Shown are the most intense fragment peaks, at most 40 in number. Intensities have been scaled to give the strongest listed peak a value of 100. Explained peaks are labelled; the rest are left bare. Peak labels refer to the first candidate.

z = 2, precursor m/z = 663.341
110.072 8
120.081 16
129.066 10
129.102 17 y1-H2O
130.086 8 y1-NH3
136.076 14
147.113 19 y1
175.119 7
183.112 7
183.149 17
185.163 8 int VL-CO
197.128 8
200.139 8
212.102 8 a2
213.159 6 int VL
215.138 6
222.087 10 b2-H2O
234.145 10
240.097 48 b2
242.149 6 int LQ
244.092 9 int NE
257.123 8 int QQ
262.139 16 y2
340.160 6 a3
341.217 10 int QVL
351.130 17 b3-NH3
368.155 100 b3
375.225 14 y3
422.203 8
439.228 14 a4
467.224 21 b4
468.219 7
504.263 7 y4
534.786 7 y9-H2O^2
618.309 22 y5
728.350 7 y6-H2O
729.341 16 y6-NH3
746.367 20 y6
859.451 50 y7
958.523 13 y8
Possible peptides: {"[Gln->pyro-Glu]-QQQVLQNELDK": 0.99}
PTMs: cyclisation to pyroglutamate on the N-terminus; Formula: C56H92N16O21; Calculated mass: 1324.6623 Da; Bond coverage: 9 of 10; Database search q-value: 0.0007

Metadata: The peptides result from digestion with trypsin. Fragment spectra were generated by HCD and measured on Q Exactive.